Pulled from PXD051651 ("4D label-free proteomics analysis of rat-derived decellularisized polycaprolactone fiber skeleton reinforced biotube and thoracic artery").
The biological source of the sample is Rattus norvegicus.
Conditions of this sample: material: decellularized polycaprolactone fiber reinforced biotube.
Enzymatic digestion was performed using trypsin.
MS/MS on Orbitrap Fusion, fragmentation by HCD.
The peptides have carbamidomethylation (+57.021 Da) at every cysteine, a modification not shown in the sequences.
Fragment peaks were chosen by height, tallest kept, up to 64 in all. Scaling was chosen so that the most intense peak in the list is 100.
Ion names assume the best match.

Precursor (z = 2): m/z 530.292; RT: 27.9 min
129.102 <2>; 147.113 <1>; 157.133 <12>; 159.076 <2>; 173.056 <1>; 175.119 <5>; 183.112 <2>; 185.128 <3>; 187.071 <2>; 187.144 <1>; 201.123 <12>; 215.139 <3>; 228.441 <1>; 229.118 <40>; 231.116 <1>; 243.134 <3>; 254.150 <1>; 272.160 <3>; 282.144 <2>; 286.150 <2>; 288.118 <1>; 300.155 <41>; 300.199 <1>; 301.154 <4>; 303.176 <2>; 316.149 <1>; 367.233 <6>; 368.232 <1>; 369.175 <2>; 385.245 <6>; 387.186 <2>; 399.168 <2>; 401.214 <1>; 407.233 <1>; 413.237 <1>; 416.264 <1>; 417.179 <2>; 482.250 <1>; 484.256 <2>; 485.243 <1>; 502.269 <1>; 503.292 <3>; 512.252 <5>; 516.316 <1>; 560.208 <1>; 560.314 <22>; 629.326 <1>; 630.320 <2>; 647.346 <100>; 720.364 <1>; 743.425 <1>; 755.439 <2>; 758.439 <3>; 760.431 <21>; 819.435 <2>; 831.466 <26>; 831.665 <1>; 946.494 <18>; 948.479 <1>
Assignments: 157.133 int AI-CO; 159.076 int DA-CO; 175.119 y1; 185.128 int AI; 187.071 int DA; 201.123 a2; 229.118 b2; 272.160 a3; 282.144 b3-H2O; 286.150 y2-NH3; 300.155 b3; 303.176 y2; 385.245 a4; 387.186 int DAIS; 407.233 y8-H2O++; 413.237 b4; 416.264 y3; 503.292 y4; 560.314 y5; 630.320 y6-NH3; 647.346 y6; 760.431 y7; 831.466 y8; 946.494 y9
Peptide call: LDAISGSLQR (very high)
Modifications: none; Explained intensity: 83%; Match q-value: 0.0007; Organism: Rattus norvegicus